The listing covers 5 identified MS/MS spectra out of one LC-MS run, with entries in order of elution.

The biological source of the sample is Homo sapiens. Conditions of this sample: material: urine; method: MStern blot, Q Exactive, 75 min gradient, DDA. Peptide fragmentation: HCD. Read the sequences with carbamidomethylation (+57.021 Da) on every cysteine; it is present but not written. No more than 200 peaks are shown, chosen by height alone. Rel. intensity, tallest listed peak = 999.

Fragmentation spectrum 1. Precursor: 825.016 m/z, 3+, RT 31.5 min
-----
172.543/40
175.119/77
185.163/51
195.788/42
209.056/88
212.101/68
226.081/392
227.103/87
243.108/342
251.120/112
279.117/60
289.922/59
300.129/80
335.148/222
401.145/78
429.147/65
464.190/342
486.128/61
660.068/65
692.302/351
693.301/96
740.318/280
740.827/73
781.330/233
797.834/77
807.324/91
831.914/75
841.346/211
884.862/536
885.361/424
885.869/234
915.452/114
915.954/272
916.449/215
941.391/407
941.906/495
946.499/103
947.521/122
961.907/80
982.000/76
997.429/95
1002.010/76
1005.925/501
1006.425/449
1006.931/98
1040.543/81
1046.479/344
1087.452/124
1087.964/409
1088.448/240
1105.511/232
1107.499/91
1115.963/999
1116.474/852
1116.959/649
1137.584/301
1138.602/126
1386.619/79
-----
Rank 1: NQGYELSSDRLNCEDIDECR, 99%
Chemical formula: C97H153N31O41S2
Calculated monoisotopic mass: 2472.0282 Da
Share of listed intensity explained: 54%
Order not shown by the fragments: N1-Q2, E5-L6, R10-E14, I16-D17
Identified fragments: y_1 = 175.119, b_2-NH3 = 226.081, b_2 = 243.108, b_3 = 300.129, y_2 = 335.148, y_3 = 464.190, y_5 = 692.302, y_5 isotope = 693.301, y_11 2+ = 740.318, y_12 2+ = 797.834, y_6 = 807.324, y_13 2+ = 841.346, y_14 2+ = 884.862, y_14 2+ isotope = 885.361, y_14 2+ 2nd isotope = 885.869, y_16 2+ = 1005.925, y_16 2+ isotope = 1006.425, y_16 2+ 2nd isotope = 1006.931, y_17 2+ = 1087.452, y_18 2+ = 1115.963, y_18 2+ isotope = 1116.474

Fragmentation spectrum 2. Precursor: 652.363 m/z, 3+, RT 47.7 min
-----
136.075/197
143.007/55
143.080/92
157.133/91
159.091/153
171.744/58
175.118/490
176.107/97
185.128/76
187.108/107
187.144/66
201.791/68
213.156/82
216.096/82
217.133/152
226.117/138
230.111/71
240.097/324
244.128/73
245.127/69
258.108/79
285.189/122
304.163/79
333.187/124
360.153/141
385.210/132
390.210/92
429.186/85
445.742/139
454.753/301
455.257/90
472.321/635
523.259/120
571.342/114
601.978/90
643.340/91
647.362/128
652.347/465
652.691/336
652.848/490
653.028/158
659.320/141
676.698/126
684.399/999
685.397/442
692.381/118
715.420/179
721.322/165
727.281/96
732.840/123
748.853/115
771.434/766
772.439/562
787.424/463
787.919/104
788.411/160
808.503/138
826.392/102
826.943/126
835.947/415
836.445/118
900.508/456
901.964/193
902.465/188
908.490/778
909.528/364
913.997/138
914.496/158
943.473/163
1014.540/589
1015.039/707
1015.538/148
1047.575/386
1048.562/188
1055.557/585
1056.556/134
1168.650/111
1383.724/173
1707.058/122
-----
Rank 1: KGVTSVSQIFHSPDLAIR, 99%
Chemical formula: C87H143N25O26
Calculated monoisotopic mass: 1954.0636 Da
Share of listed intensity explained: 52%
Order not shown by the fragments: G2-V3, T4-V6, S7-Q8, P13-D14, L15-I17
Identified fragments: internal-LA-CO = 157.133, y_1 = 175.118, internal-LA = 185.128, internal-SV = 187.108, internal-SQ = 216.096, b_3 = 285.189, b_8-H2O 2+ = 385.210, y_8-H2O 2+ = 445.742, y_8 2+ = 454.753, y_8 2+ isotope = 455.257, y_4 = 472.321, y_6 = 684.399, y_6 isotope = 685.397, y_12 2+ = 692.381, y_7 = 771.434, y_7 isotope = 772.439, b_8 = 787.424, y_15-H2O 2+ = 826.943, y_15 2+ = 835.947, y_15 2+ isotope = 836.445, b_9 = 900.508, y_8 = 908.490, y_17 2+ = 913.997, y_17 2+ isotope = 914.496, b_10 = 1047.575, y_9 = 1055.557, y_9 isotope = 1056.556, y_10 = 1168.650, y_12 = 1383.724

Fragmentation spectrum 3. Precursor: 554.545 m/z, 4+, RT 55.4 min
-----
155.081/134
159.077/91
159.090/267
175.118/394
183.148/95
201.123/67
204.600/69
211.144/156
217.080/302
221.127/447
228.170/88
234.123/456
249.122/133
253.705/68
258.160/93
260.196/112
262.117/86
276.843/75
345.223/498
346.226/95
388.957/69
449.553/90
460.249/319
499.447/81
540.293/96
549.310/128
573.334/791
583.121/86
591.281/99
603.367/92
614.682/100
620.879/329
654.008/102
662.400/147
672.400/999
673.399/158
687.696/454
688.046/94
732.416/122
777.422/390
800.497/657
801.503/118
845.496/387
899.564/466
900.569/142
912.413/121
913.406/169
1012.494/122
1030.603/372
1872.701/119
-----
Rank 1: GPTGTGESKCPLMVKVLDAVR, 99%
Chemical formula: C94H163N27O30S2
Calculated monoisotopic mass: 2214.1501 Da
Share of listed intensity explained: 61%
Order not shown by the fragments: G1-P2, G4-C10, P11-L12, A19-V20
Identified fragments: b_2 = 155.081, internal-TG = 159.077, y_1 = 175.118, internal-PL-CO = 183.148, internal-PL = 211.144, internal-ES = 217.080, internal-VK = 228.170, y_3 = 345.223, y_3 isotope = 346.226, y_4 = 460.249, y_5 = 573.334, y_11 2+ = 620.879, y_18 3+ = 654.008, y_6 = 672.400, y_6 isotope = 673.399, y_19 3+ = 687.696, y_7 = 800.497, y_7 isotope = 801.503, y_8 = 899.564, y_8 isotope = 900.569, y_9 = 1030.603

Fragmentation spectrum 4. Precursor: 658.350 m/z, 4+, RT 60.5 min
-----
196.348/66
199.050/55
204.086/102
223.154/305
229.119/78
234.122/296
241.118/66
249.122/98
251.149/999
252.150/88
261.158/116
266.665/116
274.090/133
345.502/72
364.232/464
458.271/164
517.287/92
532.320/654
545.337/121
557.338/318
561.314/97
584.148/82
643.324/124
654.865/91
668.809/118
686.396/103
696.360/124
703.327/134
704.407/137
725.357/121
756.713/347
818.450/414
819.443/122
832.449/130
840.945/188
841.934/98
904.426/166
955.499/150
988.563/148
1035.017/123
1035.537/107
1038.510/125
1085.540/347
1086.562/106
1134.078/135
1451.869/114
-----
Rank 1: LHLPTSWDWRNVHGINFVSPVR, 90%
Chemical formula: C122H180N36O30
Calculated monoisotopic mass: 2629.3666 Da
Share of listed intensity explained: 49%
Order not shown by the fragments: L1-H2, S6-D8, W9-H13, G14-I15, S19-R22
Identified fragments: a_2 = 223.154, b_2 = 251.149, b_2 isotope = 252.150, b_3 = 364.232, y_4 = 458.271, y_5 = 557.338, y_6-H2O = 686.396, y_6 = 704.407, y_7 = 818.450, y_14-NH3 2+ = 832.449, y_14 2+ = 840.945, y_9 = 988.563, y_17 2+ = 1035.017, y_18 2+ = 1085.540, y_19 2+ = 1134.078

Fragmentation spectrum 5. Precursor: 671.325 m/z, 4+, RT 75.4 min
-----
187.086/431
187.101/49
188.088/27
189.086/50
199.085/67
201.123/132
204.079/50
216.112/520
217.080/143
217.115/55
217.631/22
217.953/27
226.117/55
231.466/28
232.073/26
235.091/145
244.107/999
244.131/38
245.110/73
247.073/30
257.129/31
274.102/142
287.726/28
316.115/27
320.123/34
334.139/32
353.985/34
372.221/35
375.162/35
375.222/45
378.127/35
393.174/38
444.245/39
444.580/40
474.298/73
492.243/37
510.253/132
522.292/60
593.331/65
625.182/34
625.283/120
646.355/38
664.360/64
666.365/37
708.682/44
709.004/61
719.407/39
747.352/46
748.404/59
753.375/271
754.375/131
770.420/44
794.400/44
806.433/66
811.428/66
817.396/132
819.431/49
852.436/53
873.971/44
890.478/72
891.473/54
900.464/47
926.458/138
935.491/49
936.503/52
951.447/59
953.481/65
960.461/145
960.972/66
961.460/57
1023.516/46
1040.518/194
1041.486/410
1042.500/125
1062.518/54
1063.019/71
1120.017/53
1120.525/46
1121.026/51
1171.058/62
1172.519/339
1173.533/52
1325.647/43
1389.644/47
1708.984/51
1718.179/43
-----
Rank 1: GWVTDGFSSLKDYWSTVKDKFSE, 99%
Chemical formula: C124H176N28O39
Calculated monoisotopic mass: 2681.2649 Da
Share of listed intensity explained: 52%
Order not shown by the fragments: G1-W2, V3-T4, G6-F7, S8-D12, Y13-W14, K20-F21, S22-E23
Identified fragments: internal-ST = 189.086, internal-VT = 201.123, a_2 = 216.112, y_2-H2O = 217.080, a_2 isotope = 217.115, y_2 = 235.091, b_2 = 244.107, b_2 isotope = 245.110, internal-TDG = 274.102, internal-DGF = 320.123, internal-KDK = 372.221, internal-WST = 375.162, internal-SLKD = 444.245, y_4-H2O = 492.243, y_4 = 510.253, y_5 = 625.283, y_18 3+ = 708.682, y_6 = 753.375, y_6 isotope = 754.375, y_7 = 852.436, y_8-H2O = 935.491, y_16-H2O 2+ = 951.447, y_8 = 953.481, y_16 2+ = 960.461, y_9-NH3 = 1023.516, y_9 = 1040.518, y_18 2+ = 1062.518, y_18 2+ isotope = 1063.019, y_19 2+ = 1120.017, y_19 2+ isotope = 1120.525, y_19 2+ 2nd isotope = 1121.026, y_11 = 1389.644